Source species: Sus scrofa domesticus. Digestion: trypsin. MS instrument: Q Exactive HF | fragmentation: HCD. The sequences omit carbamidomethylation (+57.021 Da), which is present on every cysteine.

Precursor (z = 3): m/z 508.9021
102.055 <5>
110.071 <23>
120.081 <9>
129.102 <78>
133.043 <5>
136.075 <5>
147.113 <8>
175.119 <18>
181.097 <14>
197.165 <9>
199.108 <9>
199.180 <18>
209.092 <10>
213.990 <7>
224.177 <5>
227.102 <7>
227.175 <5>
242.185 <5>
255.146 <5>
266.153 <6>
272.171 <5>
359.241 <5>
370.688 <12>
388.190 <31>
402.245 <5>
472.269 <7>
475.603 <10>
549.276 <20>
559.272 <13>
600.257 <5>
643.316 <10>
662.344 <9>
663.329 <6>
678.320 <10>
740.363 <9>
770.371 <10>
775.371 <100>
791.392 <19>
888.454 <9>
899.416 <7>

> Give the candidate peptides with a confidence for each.
EPVDNAENCHLAR
Estimated probability: 0.99

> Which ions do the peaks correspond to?
175.12 = y1, 359.24 = y3, 770.37 = y6, 899.42 = y7, 600.26 = y10(2+), 227.10 = b2, 209.09 = b2-H2O, 102.06 = a1, 199.11 = a2, 110.07 = immonium H, 133.04 = immonium C(cam)

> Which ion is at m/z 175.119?
The ion at m/z 175.119 is y1, corresponding to the last residue (R), charge 1+.

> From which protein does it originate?
Serotransferrin (TF, P09571), residues 578 to 590 (shared; other genes: 24).